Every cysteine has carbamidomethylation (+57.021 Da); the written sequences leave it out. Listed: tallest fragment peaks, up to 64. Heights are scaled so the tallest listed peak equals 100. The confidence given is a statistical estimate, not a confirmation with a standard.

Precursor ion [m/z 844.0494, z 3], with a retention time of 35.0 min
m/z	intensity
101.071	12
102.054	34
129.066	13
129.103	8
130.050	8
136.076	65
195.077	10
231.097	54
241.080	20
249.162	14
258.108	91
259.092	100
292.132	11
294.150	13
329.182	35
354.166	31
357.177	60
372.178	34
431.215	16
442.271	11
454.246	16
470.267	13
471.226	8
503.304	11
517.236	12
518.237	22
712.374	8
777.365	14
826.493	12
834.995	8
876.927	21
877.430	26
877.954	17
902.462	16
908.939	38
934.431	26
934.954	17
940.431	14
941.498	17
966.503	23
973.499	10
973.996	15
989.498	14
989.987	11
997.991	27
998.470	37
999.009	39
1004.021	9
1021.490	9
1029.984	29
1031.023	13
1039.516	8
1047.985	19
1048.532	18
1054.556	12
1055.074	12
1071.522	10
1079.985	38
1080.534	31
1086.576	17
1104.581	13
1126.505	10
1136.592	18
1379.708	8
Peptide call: EELYQNLTREQADYCVSHM[+15.9949]K (90%)
Elemental formula: C106H164N30O38S2
Calculated mass: 2529.1264 Da
Protein match: Spectrin alpha chain, non-erythrocytic 1 (SPTAN1, Q13813)
Protein positions: 2427-2446
Order taken from the database: N6-V16, M19-K20
Peak annotations:
101.071	12	immonium Q
102.054	34	a1
129.066	13	?
129.103	8	y1-H2O
130.050	8	?
136.076	65	immonium Y
195.077	10	?
231.097	54	a2
241.080	20	b2-H2O
249.162	14	?
258.108	91	?
259.092	100	b2
292.132	11	?
294.150	13	y2
329.182	35	int. NLT
354.166	31	b3-H2O
357.177	60	?
372.178	34	b3
431.215	16	y3
442.271	11	?
454.246	16	y4-CH4SO
470.267	13	?
471.226	8	?
503.304	11	?
517.236	12	b4-H2O
518.237	22	y4
712.374	8	?
777.365	14	?
826.493	12	?
834.995	8	?
876.927	21	?
877.430	26	?
877.954	17	?
902.462	16	?
908.939	38	?
934.431	26	y15++
934.954	17	?
940.431	14	?
941.498	17	?
966.503	23	?
973.499	10	?
973.996	15	?
989.498	14	?
989.987	11	?
997.991	27	?
998.470	37	y16++
999.009	39	?
1004.021	9	?
1021.490	9	?
1029.984	29	?
1031.023	13	?
1039.516	8	?
1047.985	19	y17-CH4SO++
1048.532	18	?
1054.556	12	?
1055.074	12	?
1071.522	10	?
1079.985	38	y17++
1080.534	31	?
1086.576	17	?
1104.581	13	?
1126.505	10	?
1136.592	18	?
1379.708	8	?

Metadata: In terms of species, the sample is from Homo sapiens. Digestion was done with trypsin. The technique used to fragment the peptides was HCD.